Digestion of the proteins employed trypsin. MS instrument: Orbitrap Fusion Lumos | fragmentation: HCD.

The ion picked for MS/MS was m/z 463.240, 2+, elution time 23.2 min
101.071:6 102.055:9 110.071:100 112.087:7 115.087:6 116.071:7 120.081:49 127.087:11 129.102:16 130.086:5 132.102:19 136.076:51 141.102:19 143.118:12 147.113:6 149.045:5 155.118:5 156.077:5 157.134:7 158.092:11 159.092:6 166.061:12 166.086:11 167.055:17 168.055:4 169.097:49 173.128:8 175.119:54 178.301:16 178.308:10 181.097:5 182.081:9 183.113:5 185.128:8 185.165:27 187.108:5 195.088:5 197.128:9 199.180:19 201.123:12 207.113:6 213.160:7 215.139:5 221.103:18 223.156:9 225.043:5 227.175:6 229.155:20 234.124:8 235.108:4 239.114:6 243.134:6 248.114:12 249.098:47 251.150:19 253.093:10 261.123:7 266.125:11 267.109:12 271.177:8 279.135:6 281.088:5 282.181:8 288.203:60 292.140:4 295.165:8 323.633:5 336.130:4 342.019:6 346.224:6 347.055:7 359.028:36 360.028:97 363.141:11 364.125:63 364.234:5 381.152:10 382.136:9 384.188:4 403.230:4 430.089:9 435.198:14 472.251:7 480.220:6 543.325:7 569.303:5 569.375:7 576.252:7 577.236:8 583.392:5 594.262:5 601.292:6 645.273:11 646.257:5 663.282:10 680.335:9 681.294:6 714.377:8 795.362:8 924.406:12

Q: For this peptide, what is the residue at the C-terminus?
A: Leucine or isoleucine, symbol L/I.

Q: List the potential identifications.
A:
- QHDVNSIL | near certain

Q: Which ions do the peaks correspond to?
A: [(110.071, "immonium H"), (364.125, "b3-NH3"), (249.098, "b2-NH3"), (132.102, "y1"), (248.114, "b2-H2O"), (363.141, "b3-H2O"), (266.125, "b2"), (663.282, "b6-H2O"), (381.152, "b3"), (577.236, "b5-NH3"), (576.252, "b5-H2O"), (480.220, "b4"), (101.071, "a1"), (227.175, "y2-H2O"), (681.294, "b6"), (594.262, "b5")]

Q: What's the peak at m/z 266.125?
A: m/z 266.125 is labelled b2, which refers to the first 2 residues (QH), charge 1+.

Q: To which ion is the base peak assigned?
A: Ion: immonium H. m/z: 110.071. Corresponds to the immonium ion of histidine.

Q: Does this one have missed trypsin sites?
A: No missed sites.

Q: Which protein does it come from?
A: Tyrosinase copper-binding domain-containing protein (O3P69_015398, A0AAW0T4D3), residues 35 to 42; the same sequence is also encoded elsewhere (other genes: 3).